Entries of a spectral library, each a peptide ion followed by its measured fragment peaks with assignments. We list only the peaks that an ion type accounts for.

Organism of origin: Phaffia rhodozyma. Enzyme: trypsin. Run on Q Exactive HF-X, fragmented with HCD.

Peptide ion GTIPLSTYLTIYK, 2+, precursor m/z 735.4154
129.102: 8 <y1-H2O>
130.086: 4 <y1-NH3>
131.082: 3 <a2>
136.076: 7 <imm(Y)>
141.066: 8 <b2-H2O>
147.113: 12 <y1>
159.076: 7 <b2>
183.149: 90 <int IP-CO>
211.144: 48 <int IP>
254.150: 40 <b3-H2O>
272.160: 3 <b3>
280.165: 4 <int PLS-H2O>
298.176: 15 <int PLS>
310.176: 22 <y2>
351.201: 3 <b4-H2O>
352.149: 2 <int STY>
369.213: 4 <b4>
378.201: 3 <int TYL>
399.224: 3 <int PLST>
423.260: 9 <y3>
465.234: 3 <int LSTY>
524.308: 20 <y4>
562.287: 7 <int PLSTY>
590.834: 16 <y10-H2O²⁺>
599.839: 62 <y10²⁺>
637.392: 13 <y5>
647.377: 3 <y11-H2O²⁺>
656.380: 3 <y11²⁺>
656.881: 3 <y11²⁺ 13C>
675.371: 9 <int PLSTYL>
800.456: 14 <y6>
901.503: 19 <y7>
970.526: 4 <y8-H2O>
988.534: 100 <y8>
1101.619: 33 <y9>
1180.666: 3 <y10-H2O>
1198.671: 83 <y10>
Assignment confidence: near certain

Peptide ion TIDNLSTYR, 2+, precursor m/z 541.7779
136.076: 7 <imm(Y)>
175.119: 13 <y1>
187.144: 100 <a2>
197.129: 4 <b2-H2O>
215.139: 15 <b2>
230.077: 3 <int DN>
338.181: 3 <y2>
343.160: 3 <int IDN>
439.230: 4 <y3>
526.262: 25 <y4>
639.346: 8 <y5>
753.391: 15 <y6>
851.389: 5 <y7-NH3>
868.415: 62 <y7>
Assignment confidence: near certain

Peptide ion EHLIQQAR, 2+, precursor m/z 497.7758
110.071: 55 <imm(H)>
175.119: 35 <y1>
223.155: 17 <int HL-CO>
239.114: 9 <a2>
246.156: 11 <y2>
249.098: 87 <b2-H2O>
251.150: 21 <int HL>
267.109: 70 <b2>
362.182: 33 <b3-H2O>
374.214: 23 <y3>
380.192: 32 <b3>
433.254: 24 <y7²⁺>
502.273: 46 <y4>
615.357: 94 <y5>
728.441: 100 <y6>
Assignment confidence: near certain